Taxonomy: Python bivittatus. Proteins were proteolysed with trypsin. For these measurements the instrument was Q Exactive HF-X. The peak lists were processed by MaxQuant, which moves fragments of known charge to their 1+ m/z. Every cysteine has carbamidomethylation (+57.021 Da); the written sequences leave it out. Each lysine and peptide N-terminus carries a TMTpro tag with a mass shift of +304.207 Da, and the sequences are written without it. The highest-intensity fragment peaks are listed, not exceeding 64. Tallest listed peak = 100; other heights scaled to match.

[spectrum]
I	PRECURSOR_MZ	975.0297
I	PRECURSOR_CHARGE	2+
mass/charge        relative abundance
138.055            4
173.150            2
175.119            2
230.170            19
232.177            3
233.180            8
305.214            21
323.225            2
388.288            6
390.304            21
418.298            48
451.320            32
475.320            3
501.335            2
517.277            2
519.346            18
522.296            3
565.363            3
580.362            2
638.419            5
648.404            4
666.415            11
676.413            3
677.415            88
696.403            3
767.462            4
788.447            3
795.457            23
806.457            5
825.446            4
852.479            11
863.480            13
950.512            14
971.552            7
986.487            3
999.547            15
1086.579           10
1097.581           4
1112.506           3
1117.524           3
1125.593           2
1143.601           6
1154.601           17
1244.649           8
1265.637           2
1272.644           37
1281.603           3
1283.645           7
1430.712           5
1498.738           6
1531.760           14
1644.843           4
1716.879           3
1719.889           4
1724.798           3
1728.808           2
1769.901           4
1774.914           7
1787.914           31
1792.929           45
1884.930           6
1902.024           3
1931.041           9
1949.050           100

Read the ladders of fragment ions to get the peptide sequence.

For the precursor at m/z 975.0297 in charge state 2+, the neutral mass is 1948.045 Da.

y-ion ladder, read starting at the C-terminus, from H2O plus a proton (19.018):
y1 451.320: +432.302 = K(+304.21)
y2 580.362: +129.042 = E
y3 677.415: +97.053 = P
y4 806.457: +129.042 = E
y5 863.480: +57.023 = G
y6 950.512: +87.032 = S
y7 1097.581: +147.069 = F
y8 1154.601: +57.020 = G
y9 1283.645: +129.044 = E
y10 1430.712: +147.067 = F
y11 1531.760: +101.048 = T
Remainder from the last y ion to MH+: 417.29 = L/I with the terminal +304.21

b ions read from the N-terminal end; the starting point is a proton (1.007):
b1 418.298: +417.291 = L/I with the terminal +304.21
b2 519.346: +101.048 = T
b3 666.415: +147.069 = F
b4 795.457: +129.042 = E
b5 852.479: +57.022 = G
b6 999.547: +147.068 = F
b7 1086.579: +87.032 = S
b8 1143.601: +57.022 = G
b9 1272.644: +129.043 = E
b11 1498.738: +226.094 = a gap (could be E + P, in either order)
Step from the final b ion to the whole peptide (MH+ - H2O): 432.30 = K(+304.21)

The peptide ITFEGFSGEPEK is the match, with a theoretical mass of 1948.044 Da. The ladders do not distinguish L from I.

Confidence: 99%
Peak identities: 305.214 cleaved tag; 390.304 a1; 418.298 b1; 451.320 y1; 501.335 b2-18; 519.346 b2; 580.362 y2; 638.419 a3; 648.404 b3-18; 666.415 b3; 677.415 y3; 767.462 a4; 788.447 y4-18; 795.457 b4; 806.457 y4; 852.479 b5; 863.480 y5; 950.512 y6; 971.552 a6; 999.547 b6; 1086.579 b7; 1097.581 y7; 1125.593 b8-18; 1143.601 b8; 1154.601 y8; 1244.649 a9; 1265.637 y9-18; 1272.644 b9; 1283.645 y9; 1430.712 y10; 1498.738 b11; 1531.760 y11; 1949.050 precursor